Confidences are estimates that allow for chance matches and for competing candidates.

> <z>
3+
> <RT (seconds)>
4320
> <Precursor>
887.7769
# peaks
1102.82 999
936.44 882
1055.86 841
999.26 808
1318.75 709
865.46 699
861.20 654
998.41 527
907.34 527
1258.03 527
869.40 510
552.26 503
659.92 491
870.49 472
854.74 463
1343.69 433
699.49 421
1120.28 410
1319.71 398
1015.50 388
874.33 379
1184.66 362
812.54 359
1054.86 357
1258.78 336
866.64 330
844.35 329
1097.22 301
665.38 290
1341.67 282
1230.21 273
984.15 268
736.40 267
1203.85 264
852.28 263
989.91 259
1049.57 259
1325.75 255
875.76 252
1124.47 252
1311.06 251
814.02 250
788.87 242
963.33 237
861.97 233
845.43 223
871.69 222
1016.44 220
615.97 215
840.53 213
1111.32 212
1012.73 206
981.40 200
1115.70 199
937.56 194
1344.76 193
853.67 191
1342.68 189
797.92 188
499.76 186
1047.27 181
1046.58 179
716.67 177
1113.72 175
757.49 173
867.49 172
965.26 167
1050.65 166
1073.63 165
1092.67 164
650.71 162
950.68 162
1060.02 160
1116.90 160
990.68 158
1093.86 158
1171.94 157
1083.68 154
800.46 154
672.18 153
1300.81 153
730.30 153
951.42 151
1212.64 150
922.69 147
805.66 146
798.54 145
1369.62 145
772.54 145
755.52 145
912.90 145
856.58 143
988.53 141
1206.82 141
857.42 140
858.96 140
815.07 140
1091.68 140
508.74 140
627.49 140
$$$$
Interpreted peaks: {"552.26": "y4", "665.38": "y5", "736.40": "y6", "865.46": "y7", "936.44": "y8", "1049.57": "y9", "1318.75": "y12", "659.92": "y12^2", "716.67": "y13^2", "508.74": "b8^2", "615.97": "b10^2", "1343.69": "b11", "999.26": "b18^2", "1055.86": "b19^2", "1120.28": "b20^2", "1184.66": "b21^2", "1258.03": "b22^2", "866.64": "y7 isotope", "937.56": "y8 isotope", "1050.65": "y9 isotope", "1319.71": "y12 isotope", "1344.76": "b11 isotope"}
Proposed sequence: EERM(+57.02)ENGIVDLPATLAEALEEFK
Conf.: 20%
Could also be: EERME(+57.02)NGIVDLPATLAEALEEFK, 15%; EE(+57.02)RMENGIVDLPATLAEALEEFK, 15%; E(+57.02)ERMENGIVDLPATLAEALEEFK, 15%; none of these, 35%
Too few site-determining ions to place the modification firmly.
Observed mass: 2660.309 Da

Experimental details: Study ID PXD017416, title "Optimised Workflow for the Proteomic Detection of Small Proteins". The origin of the sample is Bacillus subtilis subsp. subtilis str. 168. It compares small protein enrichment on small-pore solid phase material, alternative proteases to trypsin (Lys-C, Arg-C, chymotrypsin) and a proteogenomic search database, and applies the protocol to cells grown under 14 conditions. Experimental condition: strain: 168 trp+; material: cells (intracellular proteins); extract: Lys-C digest; method: LTQ Orbitrap Elite, CID. Digested with trypsin. Fragmentation method: CID. Fragment masses are of low resolution, good to about 0.5 m/z.